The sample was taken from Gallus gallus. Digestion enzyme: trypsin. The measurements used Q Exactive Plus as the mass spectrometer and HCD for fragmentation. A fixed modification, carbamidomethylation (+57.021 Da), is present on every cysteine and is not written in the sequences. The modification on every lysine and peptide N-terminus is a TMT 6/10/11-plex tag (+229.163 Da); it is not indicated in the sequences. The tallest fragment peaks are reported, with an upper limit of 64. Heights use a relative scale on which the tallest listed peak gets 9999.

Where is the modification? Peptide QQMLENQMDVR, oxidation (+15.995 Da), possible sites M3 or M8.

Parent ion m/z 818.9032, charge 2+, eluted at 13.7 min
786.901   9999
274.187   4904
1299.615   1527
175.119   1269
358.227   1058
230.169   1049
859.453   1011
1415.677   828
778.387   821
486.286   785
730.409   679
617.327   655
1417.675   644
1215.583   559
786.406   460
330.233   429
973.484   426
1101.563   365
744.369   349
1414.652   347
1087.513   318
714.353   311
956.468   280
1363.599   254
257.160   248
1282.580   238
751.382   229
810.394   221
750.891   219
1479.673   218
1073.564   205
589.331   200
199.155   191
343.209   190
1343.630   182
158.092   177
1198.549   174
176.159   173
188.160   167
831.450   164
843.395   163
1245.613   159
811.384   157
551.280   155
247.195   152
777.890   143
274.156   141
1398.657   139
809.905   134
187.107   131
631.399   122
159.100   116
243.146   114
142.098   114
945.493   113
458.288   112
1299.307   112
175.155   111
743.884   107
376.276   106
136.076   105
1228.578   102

The site is M8: QQMLENQM(ox)DVR. The modification must be on M8, not on M3, to fit b3 at 617.327, b4 at 730.409 and b5 at 859.453.

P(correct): 0.99
Fragment matches: y1-NH3 at 158.092 | y1 at 175.119 | intact tag at 230.169 | y2-NH3 at 257.160 | y2 at 274.187 | a1 at 330.233 | b1 at 358.227 | a2 at 458.288 | b2 at 486.286 | a3 at 589.331 | b3 at 617.327 | y6-CH4SO at 714.353 | b4 at 730.409 | parent-CH4SO^2 at 786.901 | parent-NH3^2 at 810.394 | y7-CH4SO at 843.395 | b5 at 859.453 | b6-NH3 at 956.468 | a7 at 1073.564 | y9-CH4SO at 1087.513 | b7 at 1101.563 | y10-CH4SO at 1215.583 | b9-CH4SO at 1299.615